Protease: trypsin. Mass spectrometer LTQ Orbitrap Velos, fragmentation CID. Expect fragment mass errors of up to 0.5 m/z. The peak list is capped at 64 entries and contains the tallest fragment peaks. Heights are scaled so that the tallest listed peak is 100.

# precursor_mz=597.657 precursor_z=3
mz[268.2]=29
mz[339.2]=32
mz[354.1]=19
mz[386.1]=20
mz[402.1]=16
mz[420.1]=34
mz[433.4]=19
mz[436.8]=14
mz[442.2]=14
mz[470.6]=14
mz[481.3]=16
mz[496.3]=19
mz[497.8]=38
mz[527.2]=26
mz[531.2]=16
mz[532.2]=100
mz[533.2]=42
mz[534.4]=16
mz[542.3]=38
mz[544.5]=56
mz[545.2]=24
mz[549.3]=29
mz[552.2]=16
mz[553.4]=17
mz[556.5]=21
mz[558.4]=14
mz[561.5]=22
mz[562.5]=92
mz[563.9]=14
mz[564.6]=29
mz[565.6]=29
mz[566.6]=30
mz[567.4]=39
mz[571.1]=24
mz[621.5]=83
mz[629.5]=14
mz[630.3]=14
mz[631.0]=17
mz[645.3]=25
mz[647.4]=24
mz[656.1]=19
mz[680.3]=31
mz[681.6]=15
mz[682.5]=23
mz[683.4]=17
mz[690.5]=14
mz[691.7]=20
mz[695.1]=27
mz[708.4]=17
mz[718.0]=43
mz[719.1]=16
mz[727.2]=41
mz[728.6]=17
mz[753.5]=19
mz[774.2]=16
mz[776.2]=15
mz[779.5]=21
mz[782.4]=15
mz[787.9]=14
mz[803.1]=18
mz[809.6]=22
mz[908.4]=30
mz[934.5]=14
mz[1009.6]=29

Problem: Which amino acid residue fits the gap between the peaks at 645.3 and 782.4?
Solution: Observed 137.1, residue mass 137.1, matched to histidine (H).

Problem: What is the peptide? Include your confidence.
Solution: YR(+10)SDIHTEAVQAALAK(+8)
Posterior probability: 0.99

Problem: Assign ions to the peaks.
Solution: y3 (339.2); y5 (481.3); y7 (708.4); y8 (779.5); y9 (908.4); y10 (1009.6); b4 (532.2); b5 (645.3); b6 (782.4); b7++ (442.2); b9++ (542.3); b11++ (656.1); b13++ (727.2); b8-H2O++ (497.8); b12-H2O++ (682.5); b13-H2O++ (718.0); b4 isotope (533.2)

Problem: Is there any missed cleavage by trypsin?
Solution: No missed cleavages.

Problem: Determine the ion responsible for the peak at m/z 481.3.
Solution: Assignment for m/z 481.3: y5, i.e. the last 5 residues (AALAK), charge 1+.